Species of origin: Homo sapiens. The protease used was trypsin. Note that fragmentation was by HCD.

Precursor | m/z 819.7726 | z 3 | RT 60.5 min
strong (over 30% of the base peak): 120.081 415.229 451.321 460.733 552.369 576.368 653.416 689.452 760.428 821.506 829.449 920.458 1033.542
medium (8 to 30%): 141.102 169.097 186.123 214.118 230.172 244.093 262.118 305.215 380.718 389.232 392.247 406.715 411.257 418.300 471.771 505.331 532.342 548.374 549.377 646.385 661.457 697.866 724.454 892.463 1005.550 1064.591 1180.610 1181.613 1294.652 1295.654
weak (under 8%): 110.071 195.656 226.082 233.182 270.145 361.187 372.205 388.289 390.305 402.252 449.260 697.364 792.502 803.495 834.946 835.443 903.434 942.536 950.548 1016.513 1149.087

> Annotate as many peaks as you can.
y1 at 451.321, y2 at 552.369, y3 at 653.416, y4 at 724.454, y5 at 821.506, y5++ at 411.257, y6 at 950.548, y7 at 1064.591, b1 at 418.300, b2 at 532.342, b3 at 646.385, b4 at 760.428, b5 at 920.458, b6 at 1033.542, b7 at 1180.610, b8 at 1294.652, y5-H2O at 803.495, y5-H2O++ at 402.252, b5-NH3 at 903.434, b6-NH3 at 1016.513, a1 at 390.305, a5 at 892.463, a6 at 1005.550, int. PA-CO at 141.102, int. PA at 169.097, int. NV-CO at 186.123, int. NV at 214.118, int. NE-H2O at 226.082, int. NE at 244.093, int. FN at 262.118, int. PAT at 270.145, int. FNV at 361.187, immonium F at 120.081, intact tag at 305.215, b7 isotope at 1181.613, b8 isotope at 1295.654

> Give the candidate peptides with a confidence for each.
[+304.2071]-INNNC[+57.0215]IFNVNEPATTK[+304.2071]
Conf.: 99%

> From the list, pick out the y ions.
y1, y2, y3, y4, y5, y6 and y7.

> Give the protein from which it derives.
Dihydroxyacetone phosphate acyltransferase (GNPAT, O15228), residues 646 to 661.